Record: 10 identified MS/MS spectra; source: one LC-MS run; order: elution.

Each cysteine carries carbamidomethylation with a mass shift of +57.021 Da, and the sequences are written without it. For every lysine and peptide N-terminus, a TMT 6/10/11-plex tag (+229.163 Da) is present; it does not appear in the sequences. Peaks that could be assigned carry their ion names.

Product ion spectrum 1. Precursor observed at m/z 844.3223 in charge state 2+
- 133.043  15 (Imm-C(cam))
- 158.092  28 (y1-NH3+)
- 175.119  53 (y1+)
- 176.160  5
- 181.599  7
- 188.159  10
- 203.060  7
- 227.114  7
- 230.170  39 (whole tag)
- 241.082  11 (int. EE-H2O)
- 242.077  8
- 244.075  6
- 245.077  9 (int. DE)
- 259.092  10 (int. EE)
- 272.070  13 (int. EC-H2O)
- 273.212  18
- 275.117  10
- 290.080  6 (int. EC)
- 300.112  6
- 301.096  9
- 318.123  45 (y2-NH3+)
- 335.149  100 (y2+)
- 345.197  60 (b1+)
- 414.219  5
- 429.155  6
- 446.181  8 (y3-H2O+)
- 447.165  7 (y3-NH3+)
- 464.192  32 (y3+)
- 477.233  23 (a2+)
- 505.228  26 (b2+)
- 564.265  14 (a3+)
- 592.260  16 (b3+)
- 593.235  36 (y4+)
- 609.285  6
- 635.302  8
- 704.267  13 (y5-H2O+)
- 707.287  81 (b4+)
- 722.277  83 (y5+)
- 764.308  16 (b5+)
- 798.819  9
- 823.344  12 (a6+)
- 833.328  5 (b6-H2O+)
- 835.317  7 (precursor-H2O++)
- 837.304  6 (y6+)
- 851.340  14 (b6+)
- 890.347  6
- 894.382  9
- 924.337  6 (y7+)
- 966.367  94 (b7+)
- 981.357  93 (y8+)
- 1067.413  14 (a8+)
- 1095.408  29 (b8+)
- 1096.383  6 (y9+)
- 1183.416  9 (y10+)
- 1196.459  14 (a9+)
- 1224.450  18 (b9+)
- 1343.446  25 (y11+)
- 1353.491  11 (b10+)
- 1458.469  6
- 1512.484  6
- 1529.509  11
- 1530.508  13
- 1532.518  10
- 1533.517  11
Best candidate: DCSDGSDEEECR
P(correct): 99%
Molecular formula: C59[13C]4H99N18[15N]O31S2 | Matched intensity: 85% | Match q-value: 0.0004 | Observed mass: 1686.630 Da

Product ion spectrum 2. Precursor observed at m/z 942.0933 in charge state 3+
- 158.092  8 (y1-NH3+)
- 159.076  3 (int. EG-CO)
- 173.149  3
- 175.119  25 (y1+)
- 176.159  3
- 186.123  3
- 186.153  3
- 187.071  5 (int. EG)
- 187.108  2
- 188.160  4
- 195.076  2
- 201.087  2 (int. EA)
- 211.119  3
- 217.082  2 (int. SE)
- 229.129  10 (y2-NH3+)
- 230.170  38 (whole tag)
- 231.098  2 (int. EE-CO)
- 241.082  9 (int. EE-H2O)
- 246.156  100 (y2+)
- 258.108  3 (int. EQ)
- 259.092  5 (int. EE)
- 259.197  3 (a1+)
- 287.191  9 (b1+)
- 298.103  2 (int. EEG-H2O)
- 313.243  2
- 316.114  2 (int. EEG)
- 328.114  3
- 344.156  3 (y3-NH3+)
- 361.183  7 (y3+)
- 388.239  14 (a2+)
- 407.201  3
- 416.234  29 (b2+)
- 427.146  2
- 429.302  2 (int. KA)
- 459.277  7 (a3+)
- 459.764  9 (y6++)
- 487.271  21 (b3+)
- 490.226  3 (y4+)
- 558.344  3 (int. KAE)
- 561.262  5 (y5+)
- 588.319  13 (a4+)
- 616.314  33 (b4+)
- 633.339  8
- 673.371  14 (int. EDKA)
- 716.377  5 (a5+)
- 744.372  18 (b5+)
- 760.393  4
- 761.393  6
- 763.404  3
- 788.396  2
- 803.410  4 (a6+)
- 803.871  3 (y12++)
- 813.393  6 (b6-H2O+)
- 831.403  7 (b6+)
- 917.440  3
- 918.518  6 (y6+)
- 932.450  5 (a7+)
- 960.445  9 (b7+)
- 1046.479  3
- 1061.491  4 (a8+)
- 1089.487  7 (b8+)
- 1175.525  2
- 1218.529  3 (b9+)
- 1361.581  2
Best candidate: GEAEQSEEEGEEEEDKAEDAR
P(correct): 99%
Molecular formula: C107[13C]8H180N28[15N]2O52 | Matched intensity: 88% | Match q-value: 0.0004 | Observed mass: 2823.258 Da

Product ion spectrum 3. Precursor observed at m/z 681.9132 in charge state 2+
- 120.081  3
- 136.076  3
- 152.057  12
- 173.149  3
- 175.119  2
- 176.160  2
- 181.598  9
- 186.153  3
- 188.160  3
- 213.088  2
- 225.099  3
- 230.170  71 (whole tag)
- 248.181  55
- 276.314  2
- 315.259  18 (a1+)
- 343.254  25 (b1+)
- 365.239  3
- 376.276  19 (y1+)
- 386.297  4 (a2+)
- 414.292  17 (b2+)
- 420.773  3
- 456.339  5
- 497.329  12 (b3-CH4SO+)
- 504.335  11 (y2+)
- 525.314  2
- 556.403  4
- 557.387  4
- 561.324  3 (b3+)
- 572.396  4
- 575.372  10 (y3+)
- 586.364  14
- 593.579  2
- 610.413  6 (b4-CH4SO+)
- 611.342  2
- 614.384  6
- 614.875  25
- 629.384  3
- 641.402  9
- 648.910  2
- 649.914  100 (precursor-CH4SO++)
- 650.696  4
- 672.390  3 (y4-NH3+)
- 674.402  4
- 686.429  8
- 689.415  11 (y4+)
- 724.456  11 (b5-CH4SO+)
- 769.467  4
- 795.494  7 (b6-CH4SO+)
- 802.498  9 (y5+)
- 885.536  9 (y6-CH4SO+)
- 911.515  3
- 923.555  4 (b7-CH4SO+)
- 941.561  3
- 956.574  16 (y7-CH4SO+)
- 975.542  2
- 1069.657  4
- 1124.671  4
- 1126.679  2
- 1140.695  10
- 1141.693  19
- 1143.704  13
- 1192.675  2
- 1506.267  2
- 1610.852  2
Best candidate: LAM[Oxidation]LNAQK
P(correct): 99%
Molecular formula: C54[13C]8H109N13[15N]2O16S | Matched intensity: 57% | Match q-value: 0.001 | Observed mass: 1361.812 Da

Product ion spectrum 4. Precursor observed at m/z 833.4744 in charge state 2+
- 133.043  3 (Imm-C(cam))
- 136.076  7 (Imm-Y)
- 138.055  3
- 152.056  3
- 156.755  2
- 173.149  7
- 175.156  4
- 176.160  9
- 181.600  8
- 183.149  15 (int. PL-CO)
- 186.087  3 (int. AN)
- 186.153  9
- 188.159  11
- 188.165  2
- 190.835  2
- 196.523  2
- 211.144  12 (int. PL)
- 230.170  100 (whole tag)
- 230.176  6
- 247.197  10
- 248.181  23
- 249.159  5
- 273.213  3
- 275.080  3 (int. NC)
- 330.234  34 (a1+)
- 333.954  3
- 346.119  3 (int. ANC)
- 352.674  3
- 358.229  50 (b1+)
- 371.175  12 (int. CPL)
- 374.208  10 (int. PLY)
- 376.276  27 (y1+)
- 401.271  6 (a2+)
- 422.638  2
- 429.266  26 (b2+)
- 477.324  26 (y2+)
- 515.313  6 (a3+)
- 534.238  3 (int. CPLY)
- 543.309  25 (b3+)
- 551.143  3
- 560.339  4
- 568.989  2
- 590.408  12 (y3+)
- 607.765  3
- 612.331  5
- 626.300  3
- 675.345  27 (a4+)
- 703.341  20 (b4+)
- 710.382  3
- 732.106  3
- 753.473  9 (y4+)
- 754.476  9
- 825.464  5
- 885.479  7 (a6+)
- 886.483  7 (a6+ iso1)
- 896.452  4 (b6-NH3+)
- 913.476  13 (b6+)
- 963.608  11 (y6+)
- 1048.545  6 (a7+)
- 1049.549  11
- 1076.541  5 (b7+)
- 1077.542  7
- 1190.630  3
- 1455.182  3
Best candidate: QANCPLYITK
P(correct): 99%
Molecular formula: C69[13C]8H126N16[15N]2O20S | Matched intensity: 73% | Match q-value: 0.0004 | Observed mass: 1664.934 Da

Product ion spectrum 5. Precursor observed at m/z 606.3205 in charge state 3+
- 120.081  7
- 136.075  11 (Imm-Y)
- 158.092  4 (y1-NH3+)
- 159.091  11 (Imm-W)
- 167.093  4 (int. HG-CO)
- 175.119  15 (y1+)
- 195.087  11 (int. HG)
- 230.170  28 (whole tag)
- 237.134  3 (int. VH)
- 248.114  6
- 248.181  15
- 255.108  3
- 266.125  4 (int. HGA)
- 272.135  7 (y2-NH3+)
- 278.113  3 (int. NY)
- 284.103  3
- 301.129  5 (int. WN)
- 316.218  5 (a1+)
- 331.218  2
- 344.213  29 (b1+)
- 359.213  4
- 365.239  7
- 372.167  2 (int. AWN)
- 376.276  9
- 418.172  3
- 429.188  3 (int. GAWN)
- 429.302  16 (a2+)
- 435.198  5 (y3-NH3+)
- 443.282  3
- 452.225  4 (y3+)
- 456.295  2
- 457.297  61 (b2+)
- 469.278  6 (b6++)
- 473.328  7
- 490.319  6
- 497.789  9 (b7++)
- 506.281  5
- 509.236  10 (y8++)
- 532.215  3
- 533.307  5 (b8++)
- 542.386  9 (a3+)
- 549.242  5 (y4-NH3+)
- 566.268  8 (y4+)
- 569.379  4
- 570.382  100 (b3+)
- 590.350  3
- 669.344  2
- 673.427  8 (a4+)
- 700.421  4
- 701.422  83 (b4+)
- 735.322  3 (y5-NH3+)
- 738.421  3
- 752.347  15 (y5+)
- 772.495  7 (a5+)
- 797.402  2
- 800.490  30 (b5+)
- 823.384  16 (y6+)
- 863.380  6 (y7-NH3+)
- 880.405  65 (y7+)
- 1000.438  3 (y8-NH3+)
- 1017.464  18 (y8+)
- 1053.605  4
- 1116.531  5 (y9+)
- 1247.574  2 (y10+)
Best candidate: NLLMVHGAWNYNR
P(correct): 99%
Molecular formula: C79[13C]4H126N23[15N]O20S | Matched intensity: 86% | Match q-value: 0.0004 | Observed mass: 1815.940 Da

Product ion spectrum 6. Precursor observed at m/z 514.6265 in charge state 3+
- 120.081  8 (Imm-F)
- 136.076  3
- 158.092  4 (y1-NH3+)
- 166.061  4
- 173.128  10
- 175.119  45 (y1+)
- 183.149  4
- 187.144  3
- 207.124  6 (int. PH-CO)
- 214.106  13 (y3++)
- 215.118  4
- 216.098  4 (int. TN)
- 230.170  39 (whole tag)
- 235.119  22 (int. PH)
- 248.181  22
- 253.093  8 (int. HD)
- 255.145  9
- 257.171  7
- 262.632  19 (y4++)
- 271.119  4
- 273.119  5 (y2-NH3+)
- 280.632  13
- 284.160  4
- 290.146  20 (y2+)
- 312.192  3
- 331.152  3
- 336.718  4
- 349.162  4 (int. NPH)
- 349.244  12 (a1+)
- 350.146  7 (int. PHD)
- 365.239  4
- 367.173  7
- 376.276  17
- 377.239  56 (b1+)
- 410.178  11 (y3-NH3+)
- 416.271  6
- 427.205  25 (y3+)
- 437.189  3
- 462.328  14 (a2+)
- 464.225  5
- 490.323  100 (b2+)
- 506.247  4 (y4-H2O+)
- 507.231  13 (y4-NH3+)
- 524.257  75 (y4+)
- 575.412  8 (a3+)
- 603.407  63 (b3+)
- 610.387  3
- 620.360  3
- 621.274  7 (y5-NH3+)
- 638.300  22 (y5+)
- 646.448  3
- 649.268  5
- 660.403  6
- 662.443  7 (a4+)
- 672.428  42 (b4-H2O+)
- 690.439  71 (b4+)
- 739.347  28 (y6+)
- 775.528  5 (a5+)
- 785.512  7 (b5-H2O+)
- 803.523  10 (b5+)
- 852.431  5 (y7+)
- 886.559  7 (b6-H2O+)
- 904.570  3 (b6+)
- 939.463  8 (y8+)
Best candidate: FLISLTNPHDR
P(correct): 99%
Molecular formula: C67[13C]4H113N18[15N]O19 | Matched intensity: 83% | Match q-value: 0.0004 | Observed mass: 1540.858 Da

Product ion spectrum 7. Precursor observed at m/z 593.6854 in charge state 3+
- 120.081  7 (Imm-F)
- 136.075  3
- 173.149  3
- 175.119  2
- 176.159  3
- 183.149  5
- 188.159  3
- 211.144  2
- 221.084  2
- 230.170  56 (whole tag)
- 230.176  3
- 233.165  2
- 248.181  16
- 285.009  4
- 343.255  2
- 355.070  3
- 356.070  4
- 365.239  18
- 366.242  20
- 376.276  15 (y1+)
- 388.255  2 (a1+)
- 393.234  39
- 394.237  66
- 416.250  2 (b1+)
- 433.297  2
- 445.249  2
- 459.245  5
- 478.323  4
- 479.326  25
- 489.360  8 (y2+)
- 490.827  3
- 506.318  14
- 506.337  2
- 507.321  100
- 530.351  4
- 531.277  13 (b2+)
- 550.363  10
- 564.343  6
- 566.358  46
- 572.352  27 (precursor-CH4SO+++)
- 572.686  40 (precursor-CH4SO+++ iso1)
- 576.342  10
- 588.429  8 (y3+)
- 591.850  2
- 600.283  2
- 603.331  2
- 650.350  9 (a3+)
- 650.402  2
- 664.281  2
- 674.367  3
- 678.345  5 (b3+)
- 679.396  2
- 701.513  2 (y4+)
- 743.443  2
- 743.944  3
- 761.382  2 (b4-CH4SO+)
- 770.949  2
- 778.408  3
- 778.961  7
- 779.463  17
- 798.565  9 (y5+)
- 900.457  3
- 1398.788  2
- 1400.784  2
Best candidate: WDFM[Oxidation]RPIVLK
P(correct): 90%
Molecular formula: C79[13C]8H137N17[15N]2O18S | Matched intensity: 30% | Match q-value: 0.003 | Observed mass: 1778.034 Da

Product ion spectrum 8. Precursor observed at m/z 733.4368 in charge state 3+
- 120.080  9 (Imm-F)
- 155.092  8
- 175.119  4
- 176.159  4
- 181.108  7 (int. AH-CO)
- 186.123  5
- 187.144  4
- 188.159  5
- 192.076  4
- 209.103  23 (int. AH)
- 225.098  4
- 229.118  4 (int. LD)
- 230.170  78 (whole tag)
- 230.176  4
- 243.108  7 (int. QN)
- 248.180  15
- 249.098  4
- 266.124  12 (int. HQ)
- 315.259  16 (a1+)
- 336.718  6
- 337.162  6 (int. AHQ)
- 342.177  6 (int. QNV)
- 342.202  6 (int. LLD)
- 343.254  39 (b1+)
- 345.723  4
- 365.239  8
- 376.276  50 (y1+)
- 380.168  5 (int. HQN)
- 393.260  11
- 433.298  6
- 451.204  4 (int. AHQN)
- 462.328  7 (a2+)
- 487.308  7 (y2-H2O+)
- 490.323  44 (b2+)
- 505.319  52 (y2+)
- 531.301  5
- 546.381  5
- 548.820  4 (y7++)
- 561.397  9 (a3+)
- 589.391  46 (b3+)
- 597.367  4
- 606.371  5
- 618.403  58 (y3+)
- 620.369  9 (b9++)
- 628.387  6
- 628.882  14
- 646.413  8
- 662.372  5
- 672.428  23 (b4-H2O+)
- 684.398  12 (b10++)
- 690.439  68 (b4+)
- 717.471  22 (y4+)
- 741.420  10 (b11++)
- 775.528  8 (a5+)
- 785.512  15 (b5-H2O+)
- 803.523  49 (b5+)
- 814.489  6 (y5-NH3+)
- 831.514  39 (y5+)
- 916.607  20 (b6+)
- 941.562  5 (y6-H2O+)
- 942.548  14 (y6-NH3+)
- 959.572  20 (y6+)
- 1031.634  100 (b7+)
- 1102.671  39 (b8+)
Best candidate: LFVTLLDAHQNVIEK
P(correct): 99%
Molecular formula: C96[13C]8H170N22[15N]2O27 | Matched intensity: 87% | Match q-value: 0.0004 | Observed mass: 2197.289 Da

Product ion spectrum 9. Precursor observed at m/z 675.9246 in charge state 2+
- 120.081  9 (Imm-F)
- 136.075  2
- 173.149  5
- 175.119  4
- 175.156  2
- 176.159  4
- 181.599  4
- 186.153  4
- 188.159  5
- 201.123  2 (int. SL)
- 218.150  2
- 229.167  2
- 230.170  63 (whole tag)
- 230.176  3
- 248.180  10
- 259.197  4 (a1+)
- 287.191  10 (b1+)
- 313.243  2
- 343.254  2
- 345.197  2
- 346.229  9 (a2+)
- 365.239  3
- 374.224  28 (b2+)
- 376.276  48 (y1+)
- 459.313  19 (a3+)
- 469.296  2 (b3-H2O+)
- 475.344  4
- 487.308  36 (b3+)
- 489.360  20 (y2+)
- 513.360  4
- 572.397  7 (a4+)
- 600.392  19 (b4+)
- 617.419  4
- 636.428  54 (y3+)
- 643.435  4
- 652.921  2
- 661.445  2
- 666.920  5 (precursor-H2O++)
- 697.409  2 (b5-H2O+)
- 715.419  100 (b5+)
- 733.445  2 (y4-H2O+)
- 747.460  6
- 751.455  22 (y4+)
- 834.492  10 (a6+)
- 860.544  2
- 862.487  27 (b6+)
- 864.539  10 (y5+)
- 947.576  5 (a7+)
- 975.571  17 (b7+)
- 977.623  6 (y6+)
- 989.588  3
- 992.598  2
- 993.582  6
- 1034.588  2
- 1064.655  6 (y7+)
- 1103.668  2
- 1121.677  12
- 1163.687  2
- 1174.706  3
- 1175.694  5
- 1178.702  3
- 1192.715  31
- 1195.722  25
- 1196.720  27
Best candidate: GSLLDFLK
P(correct): 99%
Molecular formula: C58[13C]8H109N11[15N]2O16 | Matched intensity: 73% | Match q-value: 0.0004 | Observed mass: 1349.835 Da

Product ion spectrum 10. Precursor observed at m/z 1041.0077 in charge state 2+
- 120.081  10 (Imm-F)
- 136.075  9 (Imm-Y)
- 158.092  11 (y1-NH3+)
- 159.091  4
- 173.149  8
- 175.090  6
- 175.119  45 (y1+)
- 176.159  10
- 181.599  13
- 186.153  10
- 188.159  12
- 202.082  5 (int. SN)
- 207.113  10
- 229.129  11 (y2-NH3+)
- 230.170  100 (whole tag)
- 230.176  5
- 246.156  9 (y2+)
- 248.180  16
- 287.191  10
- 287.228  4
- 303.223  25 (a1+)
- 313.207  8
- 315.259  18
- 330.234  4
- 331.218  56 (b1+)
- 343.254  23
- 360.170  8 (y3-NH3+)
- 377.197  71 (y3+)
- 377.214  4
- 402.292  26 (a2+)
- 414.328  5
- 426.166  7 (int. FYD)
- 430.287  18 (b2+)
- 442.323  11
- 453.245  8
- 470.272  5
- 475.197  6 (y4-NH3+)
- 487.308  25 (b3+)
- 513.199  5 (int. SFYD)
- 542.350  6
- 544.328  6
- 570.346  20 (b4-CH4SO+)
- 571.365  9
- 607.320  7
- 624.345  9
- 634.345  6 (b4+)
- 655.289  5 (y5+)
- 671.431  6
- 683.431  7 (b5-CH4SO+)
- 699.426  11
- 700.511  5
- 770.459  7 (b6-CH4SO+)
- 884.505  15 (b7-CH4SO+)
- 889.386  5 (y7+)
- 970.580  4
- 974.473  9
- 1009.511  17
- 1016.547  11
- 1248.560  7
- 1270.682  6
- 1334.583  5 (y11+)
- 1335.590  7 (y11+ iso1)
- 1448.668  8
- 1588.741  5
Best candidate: TVGM[Oxidation]LSNMISFYDMAR
P(correct): 99%
Molecular formula: C87[13C]4H146N21[15N]O27S3 | Matched intensity: 62% | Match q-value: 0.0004 | Observed mass: 2080.001 Da

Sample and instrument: This sample is of Rattus norvegicus origin. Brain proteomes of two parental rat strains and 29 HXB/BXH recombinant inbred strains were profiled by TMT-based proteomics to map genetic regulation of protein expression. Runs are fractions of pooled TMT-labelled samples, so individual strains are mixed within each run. The sample: material: whole brain. Digestion protease: trypsin. Recorded with HCD fragmentation (instrument: Orbitrap Fusion).